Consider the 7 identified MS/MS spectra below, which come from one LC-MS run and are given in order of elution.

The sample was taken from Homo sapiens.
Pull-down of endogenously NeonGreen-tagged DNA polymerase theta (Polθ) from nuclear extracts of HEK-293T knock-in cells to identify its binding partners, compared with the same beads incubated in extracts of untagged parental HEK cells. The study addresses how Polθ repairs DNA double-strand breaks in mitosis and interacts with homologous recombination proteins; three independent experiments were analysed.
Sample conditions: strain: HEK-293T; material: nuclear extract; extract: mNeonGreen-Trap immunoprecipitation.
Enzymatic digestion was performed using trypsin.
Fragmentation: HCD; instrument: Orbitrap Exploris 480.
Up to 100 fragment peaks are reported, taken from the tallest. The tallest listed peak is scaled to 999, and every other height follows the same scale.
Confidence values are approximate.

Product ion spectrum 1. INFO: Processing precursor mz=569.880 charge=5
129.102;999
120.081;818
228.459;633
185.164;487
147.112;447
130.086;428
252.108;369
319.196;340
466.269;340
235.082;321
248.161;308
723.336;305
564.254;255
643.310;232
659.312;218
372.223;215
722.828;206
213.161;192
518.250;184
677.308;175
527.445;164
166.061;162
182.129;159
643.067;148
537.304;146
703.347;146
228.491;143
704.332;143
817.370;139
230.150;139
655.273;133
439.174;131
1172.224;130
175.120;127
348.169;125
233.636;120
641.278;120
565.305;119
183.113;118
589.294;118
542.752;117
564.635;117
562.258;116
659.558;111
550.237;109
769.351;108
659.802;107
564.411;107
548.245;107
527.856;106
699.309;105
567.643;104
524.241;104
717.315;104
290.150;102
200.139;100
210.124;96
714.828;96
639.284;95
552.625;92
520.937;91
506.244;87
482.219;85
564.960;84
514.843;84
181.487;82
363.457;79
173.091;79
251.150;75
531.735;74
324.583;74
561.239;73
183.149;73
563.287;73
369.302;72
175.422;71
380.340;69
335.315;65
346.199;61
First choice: VLPGM[Oxidation]HHPIQM[Oxidation]KPADSEKNNAVEDR (90%)
Matched peaks: 175.120 (y1); 185.164 (a2); 213.161 (b2); 290.150 (y2); 482.219 (y13+++); 518.250 (y4); 589.294 (y5); 703.347 (y6); 722.828 (y13++); 723.336 (y13++ isotope); 817.370 (y7)

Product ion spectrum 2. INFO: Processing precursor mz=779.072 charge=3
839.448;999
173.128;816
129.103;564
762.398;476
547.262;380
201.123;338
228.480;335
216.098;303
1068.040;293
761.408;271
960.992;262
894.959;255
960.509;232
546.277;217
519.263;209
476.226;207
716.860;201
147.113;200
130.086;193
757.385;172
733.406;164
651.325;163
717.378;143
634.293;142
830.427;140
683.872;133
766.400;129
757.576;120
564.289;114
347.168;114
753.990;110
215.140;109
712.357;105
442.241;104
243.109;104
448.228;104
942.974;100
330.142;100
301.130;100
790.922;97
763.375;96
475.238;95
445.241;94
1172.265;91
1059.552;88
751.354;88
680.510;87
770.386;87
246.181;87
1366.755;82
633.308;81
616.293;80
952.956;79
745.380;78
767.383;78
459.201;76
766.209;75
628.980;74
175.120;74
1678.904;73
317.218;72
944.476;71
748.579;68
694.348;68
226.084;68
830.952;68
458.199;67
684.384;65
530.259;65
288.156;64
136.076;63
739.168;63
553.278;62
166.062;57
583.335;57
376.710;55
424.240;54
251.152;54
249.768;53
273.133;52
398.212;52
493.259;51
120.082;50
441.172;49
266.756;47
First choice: TVSQNQPDVSHTSRPSPSIAVK (99%)
Matched peaks: 129.103 (y1-H2O); 130.086 (y1-NH3); 147.113 (y1); 173.128 (a2); 201.123 (b2); 246.181 (y2); 288.156 (b3); 317.218 (y3); 330.142 (internal SQN); 442.241 (internal TSRP); 458.199 (internal SQNQ); 530.259 (b5); 683.872 (y13++); 684.384 (y7-NH3); 733.406 (y14++); 790.922 (y15++); 830.952 (y16-NH3++); 839.448 (y16++); 894.959 (y17-NH3++); 960.509 (y18++); 1059.552 (y20-NH3++); 1068.040 (y20++); 1366.755 (y13)

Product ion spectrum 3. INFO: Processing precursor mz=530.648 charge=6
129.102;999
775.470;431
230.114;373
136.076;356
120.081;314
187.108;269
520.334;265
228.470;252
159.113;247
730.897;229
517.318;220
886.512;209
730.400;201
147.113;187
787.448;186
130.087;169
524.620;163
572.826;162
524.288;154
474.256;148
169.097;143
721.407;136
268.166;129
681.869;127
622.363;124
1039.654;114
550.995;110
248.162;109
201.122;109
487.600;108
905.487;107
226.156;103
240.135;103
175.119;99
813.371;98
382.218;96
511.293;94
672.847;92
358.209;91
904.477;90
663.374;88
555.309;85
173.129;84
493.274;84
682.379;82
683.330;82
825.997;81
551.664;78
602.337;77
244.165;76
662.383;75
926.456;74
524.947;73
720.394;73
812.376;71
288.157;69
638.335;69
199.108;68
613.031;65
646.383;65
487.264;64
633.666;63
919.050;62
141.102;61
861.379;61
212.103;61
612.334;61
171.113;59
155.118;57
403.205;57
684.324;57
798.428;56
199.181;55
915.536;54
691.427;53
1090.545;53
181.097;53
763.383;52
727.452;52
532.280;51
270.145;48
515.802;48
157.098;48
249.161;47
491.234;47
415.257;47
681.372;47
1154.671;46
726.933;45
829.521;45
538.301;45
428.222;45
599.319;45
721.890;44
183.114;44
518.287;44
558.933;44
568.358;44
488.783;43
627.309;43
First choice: TQKPPQKPAPAVVSVTPAVKDPLVKKPETK (99%)
Matched peaks: 129.102 (y1-H2O); 130.087 (y1-NH3); 147.113 (y1); 212.103 (b2-H2O); 230.114 (b2); 240.135 (internal APA); 248.162 (y2); 268.166 (internal PAV); 270.145 (internal TPA); 288.157 (internal SVT); 358.209 (b3); 382.218 (b11+++); 415.257 (y7++); 474.256 (y4); 488.783 (b9++); 517.318 (y14+++); 520.334 (y9++); 550.995 (y15+++); 572.826 (b11++); 613.031 (y17+++); 622.363 (b12++); 663.374 (b13-NH3++); 691.427 (y12++); 726.933 (y13++); 775.470 (y14++); 825.997 (y15++); 829.521 (y7); 919.050 (y17++); 1039.654 (y9); 1154.671 (y10)

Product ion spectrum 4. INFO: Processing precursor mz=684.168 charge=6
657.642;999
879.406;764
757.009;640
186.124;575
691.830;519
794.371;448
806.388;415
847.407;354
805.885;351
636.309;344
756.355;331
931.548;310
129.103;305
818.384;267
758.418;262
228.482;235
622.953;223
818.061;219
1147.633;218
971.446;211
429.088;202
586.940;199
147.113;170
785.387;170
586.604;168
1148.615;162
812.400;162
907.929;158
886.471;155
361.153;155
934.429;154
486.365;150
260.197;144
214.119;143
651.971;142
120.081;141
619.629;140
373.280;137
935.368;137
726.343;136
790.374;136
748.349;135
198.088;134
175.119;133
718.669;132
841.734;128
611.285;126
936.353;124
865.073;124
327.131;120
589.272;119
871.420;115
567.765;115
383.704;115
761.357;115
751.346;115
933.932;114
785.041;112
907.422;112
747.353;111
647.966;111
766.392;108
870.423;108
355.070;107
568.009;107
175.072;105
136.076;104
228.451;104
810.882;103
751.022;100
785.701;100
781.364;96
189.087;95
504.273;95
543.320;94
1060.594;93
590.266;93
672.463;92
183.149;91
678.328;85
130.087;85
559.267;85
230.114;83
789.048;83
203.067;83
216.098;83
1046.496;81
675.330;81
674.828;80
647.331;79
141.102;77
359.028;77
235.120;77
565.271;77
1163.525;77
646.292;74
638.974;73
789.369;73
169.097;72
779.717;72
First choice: DSGTLHHPHHHHSVPHQPDNLAASNTQSEGSDSVILLK (90%)
Matched peaks: 129.103 (y1-H2O); 130.087 (y1-NH3); 147.113 (y1); 175.072 (a2); 203.067 (b2); 230.114 (internal AAS); 260.197 (y2); 327.131 (internal PDN); 373.280 (y3); 486.365 (y4); 611.285 (b6); 647.966 (b17+++); 672.463 (y6); 718.669 (b19+++); 748.349 (b7); 781.364 (b14-H2O++); 790.374 (b14++); 794.371 (b21+++); 818.061 (b22+++); 841.734 (b23+++); 907.422 (b16++); 907.929 (b16++ isotope); 931.548 (y9); 971.446 (b17++); 1060.594 (y10); 1147.633 (y11)

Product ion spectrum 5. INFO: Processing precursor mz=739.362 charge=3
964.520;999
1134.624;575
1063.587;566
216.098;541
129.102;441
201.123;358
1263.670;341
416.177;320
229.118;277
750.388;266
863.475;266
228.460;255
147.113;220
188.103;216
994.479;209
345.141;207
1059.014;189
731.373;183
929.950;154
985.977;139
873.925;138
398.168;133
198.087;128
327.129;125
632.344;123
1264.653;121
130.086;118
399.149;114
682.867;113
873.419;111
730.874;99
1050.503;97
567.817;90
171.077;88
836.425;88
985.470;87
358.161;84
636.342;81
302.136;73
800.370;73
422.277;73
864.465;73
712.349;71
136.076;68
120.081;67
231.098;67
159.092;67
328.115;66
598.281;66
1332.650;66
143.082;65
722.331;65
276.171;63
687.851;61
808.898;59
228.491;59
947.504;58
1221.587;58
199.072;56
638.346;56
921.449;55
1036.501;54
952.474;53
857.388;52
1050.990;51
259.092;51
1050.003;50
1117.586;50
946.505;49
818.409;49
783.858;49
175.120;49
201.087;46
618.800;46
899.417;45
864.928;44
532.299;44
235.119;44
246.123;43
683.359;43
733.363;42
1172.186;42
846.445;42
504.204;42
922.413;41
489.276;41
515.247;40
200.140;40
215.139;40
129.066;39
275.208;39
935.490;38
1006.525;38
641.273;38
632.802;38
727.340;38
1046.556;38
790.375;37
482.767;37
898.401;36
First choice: VEELEQERNHWQSEFKK (99%)
Matched peaks: 120.081 (imm. F); 129.102 (y1-H2O); 130.086 (y1-NH3); 147.113 (y1); 159.092 (imm. W); 201.123 (a2); 229.118 (b2); 275.208 (y2); 358.161 (b3); 422.277 (y3); 632.802 (b10++); 638.346 (y5); 733.363 (precursor-H2O+++); 808.898 (y12++); 857.388 (b7); 873.419 (y13++); 873.925 (y13++ isotope); 921.449 (y14-NH3++); 929.950 (y14++); 952.474 (y7); 985.470 (y15-H2O++); 985.977 (y15-NH3++); 994.479 (y15++); 1050.003 (y16-H2O++); 1050.503 (y16-NH3++); 1059.014 (y16++)
Another precursor seems to contribute: NTEAVTLNFRGEK (2+), giving 216.098 (b2); 345.141 (b3); 416.177 (b4); 489.276 (y4); 515.247 (b5); 636.342 (y5); 750.388 (y6); 863.475 (y7); 964.520 (y8); 1063.587 (y9); 1134.624 (y10); 1263.670 (y11); 1332.650 (b12)

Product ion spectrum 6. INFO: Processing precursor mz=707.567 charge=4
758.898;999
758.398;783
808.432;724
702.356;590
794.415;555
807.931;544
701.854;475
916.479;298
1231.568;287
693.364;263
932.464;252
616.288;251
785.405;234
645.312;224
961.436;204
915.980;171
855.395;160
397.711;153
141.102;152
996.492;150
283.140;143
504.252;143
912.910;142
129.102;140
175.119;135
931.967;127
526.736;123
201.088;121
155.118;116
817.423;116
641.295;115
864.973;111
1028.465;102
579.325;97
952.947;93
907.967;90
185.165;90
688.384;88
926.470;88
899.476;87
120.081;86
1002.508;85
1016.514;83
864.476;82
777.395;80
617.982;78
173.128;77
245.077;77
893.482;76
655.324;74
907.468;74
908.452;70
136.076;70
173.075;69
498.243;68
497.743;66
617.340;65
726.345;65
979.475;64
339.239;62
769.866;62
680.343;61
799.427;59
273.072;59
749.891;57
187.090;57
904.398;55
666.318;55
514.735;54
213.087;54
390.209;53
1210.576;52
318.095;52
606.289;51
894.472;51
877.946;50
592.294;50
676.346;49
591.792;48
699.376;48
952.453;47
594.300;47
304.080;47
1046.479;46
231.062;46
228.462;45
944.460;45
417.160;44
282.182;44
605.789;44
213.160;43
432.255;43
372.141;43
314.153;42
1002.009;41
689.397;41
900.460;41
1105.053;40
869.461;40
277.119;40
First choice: QVFESDEAPDGNSYQDDQDDLKRR (90%)
Matched peaks: 120.081 (imm. F); 136.076 (imm. Y); 175.119 (y1); 504.252 (b4); 641.295 (y16+++); 726.345 (y11++); 769.866 (y12++); 855.395 (y14++); 904.398 (y15-NH3++); 912.910 (y15++); 961.436 (y16++)

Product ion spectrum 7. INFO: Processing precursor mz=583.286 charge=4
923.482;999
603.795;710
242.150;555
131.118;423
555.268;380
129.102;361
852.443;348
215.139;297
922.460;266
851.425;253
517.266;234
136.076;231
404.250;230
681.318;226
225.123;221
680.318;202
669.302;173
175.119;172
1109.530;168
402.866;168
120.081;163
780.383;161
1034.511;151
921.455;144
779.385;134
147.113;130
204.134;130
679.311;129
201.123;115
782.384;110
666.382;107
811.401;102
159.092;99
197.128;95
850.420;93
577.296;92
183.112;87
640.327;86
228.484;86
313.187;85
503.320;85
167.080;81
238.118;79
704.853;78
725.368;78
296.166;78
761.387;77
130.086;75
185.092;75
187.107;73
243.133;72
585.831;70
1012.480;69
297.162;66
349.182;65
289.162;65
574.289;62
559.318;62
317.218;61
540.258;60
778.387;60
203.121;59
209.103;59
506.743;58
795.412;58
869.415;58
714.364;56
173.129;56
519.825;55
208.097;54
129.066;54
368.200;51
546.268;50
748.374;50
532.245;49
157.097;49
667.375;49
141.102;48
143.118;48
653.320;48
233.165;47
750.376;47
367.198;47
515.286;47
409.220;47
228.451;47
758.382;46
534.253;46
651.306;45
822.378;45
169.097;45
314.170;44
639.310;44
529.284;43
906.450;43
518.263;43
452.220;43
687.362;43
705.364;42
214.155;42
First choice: AHSLMELSPSAPPGGSPHLDSSR (99%)
Matched peaks: 175.119 (y1); 209.103 (b2); 349.182 (y3); 402.866 (y12+++); 409.220 (b4); 506.743 (y10++); 540.258 (b5); 546.268 (y11-H2O++); 555.268 (y11++); 577.296 (y5); 603.795 (y12++); 639.310 (y13++); 669.302 (b6); 782.384 (b7); 811.401 (y7); 869.415 (b8); 1012.480 (y10); 1109.530 (y11)
Another precursor seems to contribute: EIAAVFQDNR (2+), giving 243.133 (b2); 289.162 (y2); 314.170 (b3); 532.245 (y4); 679.311 (y5); 778.387 (y6)